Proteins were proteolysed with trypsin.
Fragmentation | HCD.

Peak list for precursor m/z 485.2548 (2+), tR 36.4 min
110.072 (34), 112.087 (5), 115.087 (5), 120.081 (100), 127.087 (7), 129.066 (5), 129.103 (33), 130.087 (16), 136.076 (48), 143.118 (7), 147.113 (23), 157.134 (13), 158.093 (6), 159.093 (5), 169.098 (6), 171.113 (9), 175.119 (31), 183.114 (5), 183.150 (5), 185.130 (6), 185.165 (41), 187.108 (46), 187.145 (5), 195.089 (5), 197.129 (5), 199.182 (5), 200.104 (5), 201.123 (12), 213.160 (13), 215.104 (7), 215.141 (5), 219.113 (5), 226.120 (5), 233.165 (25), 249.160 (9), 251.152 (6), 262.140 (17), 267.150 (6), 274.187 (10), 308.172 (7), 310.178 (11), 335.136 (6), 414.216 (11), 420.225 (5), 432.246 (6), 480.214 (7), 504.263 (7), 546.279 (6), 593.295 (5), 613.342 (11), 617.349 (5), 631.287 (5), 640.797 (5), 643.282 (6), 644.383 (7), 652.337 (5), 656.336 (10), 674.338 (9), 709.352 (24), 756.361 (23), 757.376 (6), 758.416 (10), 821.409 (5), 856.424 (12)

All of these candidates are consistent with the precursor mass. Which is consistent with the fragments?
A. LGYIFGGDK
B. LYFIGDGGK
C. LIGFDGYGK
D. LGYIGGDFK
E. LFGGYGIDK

Answer: E, LFGGYGIDK. b and y ions matched to peaks: 4 for A, 4 for B, 2 for C, 3 for D and 6 for E.

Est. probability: 99%
Peak annotations: y1+ = 147.113; y2+ = 262.140; y4+ = 432.246; y6+ = 652.337; y7+ = 709.352; y8+ = 856.424; y1-H2O+ = 129.103; y1-NH3+ = 130.087; a2+ = 233.165; int(GGYG) = 335.136; imm F = 120.081; imm Y = 136.076